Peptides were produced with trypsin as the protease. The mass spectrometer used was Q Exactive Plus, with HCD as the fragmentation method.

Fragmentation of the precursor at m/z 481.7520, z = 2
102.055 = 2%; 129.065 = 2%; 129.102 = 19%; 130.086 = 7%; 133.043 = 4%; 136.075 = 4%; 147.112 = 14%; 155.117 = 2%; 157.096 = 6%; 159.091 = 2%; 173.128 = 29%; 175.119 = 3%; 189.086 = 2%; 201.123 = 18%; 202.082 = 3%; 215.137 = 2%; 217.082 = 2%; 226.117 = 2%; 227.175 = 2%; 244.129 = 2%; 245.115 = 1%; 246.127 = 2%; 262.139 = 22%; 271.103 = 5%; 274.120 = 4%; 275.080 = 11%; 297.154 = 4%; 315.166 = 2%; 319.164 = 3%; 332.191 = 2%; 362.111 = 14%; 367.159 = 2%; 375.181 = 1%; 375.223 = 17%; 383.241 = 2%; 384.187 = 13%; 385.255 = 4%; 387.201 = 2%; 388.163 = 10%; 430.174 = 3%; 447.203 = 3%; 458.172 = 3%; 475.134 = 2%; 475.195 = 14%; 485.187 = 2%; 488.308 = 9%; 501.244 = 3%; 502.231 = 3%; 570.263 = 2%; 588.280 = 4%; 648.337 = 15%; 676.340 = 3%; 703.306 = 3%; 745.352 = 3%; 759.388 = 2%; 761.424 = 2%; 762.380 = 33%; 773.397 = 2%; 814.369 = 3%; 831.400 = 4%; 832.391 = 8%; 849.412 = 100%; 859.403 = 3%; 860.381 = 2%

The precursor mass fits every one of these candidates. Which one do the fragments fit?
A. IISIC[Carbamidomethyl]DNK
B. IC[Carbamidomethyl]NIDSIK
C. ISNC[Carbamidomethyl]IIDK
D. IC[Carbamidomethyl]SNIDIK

The answer is C. Matched b and y ions per candidate: 3 for A, 6 for B, 11 for C and 8 for D.

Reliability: almost certain
What each peak is: y1 = 147.11, y2 = 262.14, y3 = 375.22, y4 = 488.31, y5 = 648.34, y6 = 762.38, y7 = 849.41, b2 = 201.12, b3 = 315.17, b4 = 475.20, b5 = 588.28, y1-H2O = 129.10, y1-NH3 = 130.09, y2-H2O = 244.13, y2-NH3 = 245.12, y6-NH3 = 745.35, y7-H2O = 831.40, y7-NH3 = 832.39, b3-H2O = 297.15, b4-NH3 = 458.17, b5-H2O = 570.26, a2 = 173.13, a4 = 447.20, int. SN = 202.08, int. II = 227.18, int. C[Carbamidomethyl]I-CO = 246.13, int. C[Carbamidomethyl]I = 274.12, int. NC[Carbamidomethyl] = 275.08, int. SNC[Carbamidomethyl] = 362.11, int. NC[Carbamidomethyl]I = 388.16, int. NC[Carbamidomethyl]II = 501.24, int. C[Carbamidomethyl]IID = 502.23, immonium C(cam) = 133.04